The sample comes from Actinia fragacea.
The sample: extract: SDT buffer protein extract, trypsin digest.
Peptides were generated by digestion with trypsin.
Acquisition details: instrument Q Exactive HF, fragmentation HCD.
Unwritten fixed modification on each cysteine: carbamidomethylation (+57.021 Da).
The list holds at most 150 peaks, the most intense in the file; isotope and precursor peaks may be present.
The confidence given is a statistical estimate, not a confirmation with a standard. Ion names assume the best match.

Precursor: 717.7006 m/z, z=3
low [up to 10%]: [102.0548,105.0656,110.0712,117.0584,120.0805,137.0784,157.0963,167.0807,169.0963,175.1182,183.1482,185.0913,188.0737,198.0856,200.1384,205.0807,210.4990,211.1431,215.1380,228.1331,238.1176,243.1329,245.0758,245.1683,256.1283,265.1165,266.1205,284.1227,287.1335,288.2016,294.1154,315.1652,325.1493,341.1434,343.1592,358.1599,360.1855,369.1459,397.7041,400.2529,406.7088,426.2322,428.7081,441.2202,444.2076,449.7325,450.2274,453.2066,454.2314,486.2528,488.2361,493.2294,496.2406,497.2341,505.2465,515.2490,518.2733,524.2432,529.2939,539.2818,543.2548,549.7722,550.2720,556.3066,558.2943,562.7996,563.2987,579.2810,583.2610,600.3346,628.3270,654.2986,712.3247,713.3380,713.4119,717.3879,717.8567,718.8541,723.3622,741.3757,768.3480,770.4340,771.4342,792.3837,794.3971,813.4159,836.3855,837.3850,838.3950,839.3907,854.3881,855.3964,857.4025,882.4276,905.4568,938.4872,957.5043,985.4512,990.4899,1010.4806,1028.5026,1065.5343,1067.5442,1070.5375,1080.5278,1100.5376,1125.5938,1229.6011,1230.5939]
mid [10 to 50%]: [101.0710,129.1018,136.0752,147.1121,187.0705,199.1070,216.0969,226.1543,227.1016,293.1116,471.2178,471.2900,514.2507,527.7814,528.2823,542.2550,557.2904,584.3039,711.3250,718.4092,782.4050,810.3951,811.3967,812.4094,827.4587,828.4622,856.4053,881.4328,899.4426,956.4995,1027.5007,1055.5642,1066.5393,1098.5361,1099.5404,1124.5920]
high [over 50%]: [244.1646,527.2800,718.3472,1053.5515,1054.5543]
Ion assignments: none
Proposed peptides: none found
Neutral mass: 2150.080 Da